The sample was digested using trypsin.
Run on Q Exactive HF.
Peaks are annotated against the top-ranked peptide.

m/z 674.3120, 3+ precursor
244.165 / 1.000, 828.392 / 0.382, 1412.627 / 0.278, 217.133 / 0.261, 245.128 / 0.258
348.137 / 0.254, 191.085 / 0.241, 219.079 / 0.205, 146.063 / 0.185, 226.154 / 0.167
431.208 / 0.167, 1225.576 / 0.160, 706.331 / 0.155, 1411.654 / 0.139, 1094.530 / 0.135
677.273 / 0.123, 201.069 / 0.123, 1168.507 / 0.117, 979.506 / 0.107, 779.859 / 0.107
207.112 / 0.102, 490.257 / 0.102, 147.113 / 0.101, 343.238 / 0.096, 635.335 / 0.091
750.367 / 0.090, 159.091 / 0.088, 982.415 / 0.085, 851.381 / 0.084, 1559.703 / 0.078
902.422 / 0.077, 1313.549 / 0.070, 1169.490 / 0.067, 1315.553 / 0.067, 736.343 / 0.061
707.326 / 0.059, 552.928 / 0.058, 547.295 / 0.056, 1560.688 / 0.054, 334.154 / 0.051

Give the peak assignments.
147.113 is y1 +K | 244.165 is y2 +P | 343.238 is y3 +V | 635.335 is y5 +YE | 750.367 is y6 +D | 979.506 is y8 +TK | 490.257 is y8^2+ | 1094.530 is y9 +D | 1225.576 is y10 +M | 1411.654 is y11 +W | 706.331 is y11^2+ | 779.859 is y12^2+ +F | 828.392 is y13^2+ +P | 219.079 is b2 +MS | 226.154 is y2-H2O | 201.069 is b2-H2O | 348.137 is b3-H2O | 191.085 is a2 | 217.133 is internal FP-CO | 245.128 is internal FP | 334.154 is internal FW | 431.208 is internal PFW | 677.273 is internal PFWMD | 159.091 is imm. W

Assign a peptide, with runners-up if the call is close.
MSFPFWMDTKDYEVPK (secure, 99%)

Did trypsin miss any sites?
1 found, after K10.

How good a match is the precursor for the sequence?
The computed m/z is 674.3110; the error is therefore +1.5 ppm.